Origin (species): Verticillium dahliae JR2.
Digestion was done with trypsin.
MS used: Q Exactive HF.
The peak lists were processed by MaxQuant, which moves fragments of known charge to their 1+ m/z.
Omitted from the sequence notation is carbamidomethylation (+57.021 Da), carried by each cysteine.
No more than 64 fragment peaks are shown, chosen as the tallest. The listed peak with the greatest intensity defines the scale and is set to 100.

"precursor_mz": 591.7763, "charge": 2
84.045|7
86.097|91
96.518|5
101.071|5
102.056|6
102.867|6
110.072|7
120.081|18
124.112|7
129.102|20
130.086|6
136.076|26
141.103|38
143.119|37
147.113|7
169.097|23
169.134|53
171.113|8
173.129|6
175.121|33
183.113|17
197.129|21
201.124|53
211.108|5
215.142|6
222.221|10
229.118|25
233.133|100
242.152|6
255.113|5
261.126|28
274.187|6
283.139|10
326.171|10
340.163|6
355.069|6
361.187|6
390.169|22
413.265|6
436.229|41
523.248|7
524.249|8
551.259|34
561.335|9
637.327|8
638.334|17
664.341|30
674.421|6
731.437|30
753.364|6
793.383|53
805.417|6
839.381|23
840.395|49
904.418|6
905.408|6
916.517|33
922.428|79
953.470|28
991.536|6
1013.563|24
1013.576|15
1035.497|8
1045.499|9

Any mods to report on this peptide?
Yes (oxidation on M1).

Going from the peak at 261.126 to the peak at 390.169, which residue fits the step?
A difference of 129.043 is observed; it matches glutamate (E), residue mass 129.043.

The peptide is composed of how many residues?
Residue count: 9.

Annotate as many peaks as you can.
y1 +R at 175.121; y3 +FN at 436.229; y4 +D at 551.259; y5 +I at 664.341; y6 +E at 793.383; y7 +E at 922.428; y8 +L at 1035.497; b2 +M[Oxidation]L at 261.126; b3 +E at 390.169; y7-H2O at 904.418; y7-NH3 at 905.408; b2-CH4SO at 197.129; b3-CH4SO at 326.171; a2 at 233.133; internal-ID-CO at 201.124; internal-ID at 229.118; imm E-H2O at 84.045; imm L/I at 86.097; imm E at 102.056; imm F at 120.081

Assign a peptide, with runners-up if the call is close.
M[Oxidation]LEEIDFNR
ID confidence: almost certain, 99%

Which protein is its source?
Eukaryotic translation initiation factor 3 subunit D (VDGE_03213, A0A444RJ88), residues 193 to 201 (shared; other genes: 1).